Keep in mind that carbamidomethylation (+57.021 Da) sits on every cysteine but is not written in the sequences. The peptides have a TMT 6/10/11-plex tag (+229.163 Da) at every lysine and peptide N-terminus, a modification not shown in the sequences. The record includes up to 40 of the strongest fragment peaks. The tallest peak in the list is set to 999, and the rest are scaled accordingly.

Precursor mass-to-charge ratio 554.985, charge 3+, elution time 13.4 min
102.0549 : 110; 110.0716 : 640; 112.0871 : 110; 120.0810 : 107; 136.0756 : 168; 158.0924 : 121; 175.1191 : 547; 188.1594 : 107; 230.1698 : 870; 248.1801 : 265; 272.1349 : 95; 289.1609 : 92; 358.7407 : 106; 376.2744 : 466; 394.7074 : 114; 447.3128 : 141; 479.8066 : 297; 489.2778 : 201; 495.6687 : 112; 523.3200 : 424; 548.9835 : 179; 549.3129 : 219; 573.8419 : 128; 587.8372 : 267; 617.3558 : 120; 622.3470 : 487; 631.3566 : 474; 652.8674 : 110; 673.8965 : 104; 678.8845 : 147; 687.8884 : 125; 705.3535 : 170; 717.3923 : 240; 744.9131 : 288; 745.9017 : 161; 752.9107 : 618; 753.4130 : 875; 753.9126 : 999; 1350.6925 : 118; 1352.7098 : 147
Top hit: EKLESESLNR (firm)
Chemical formula: C65[13C]8H125N17[15N]2O24
Intensity explained: 49%
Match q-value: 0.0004
Species: Gallus gallus
Precursor neutral mass: 1661.933 Da
Residues the ladder does not order: L3-E4
Identified fragments: imm E 102.05 | imm R-NH3 112.09 | y1-NH3 158.09 | y1 175.12 | cleaved tag 230.17 | y2-NH3 272.13 | y2 289.16 | b2 2+ 358.74 | b4 2+ 479.81 | y4 489.28 | b5 2+ 523.32 | prec-H2O 3+ 548.98 | prec-NH3 3+ 549.31 | b6 2+ 587.84 | b7-H2O 2+ 622.35 | b7 2+ 631.36 | y9 2+ 652.87 | b8-H2O 2+ 678.88 | b8 2+ 687.89 | y6 705.35 | b9 2+ 744.91

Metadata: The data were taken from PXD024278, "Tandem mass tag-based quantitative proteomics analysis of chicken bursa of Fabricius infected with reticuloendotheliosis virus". The biological material was derived from Gallus gallus. Sample details: strain: specific-pathogen-free chicken; material: bursa of Fabricius; fraction: 5. The proteins were cleaved with trypsin. The spectra come from Q Exactive Plus, and fragmentation was by HCD.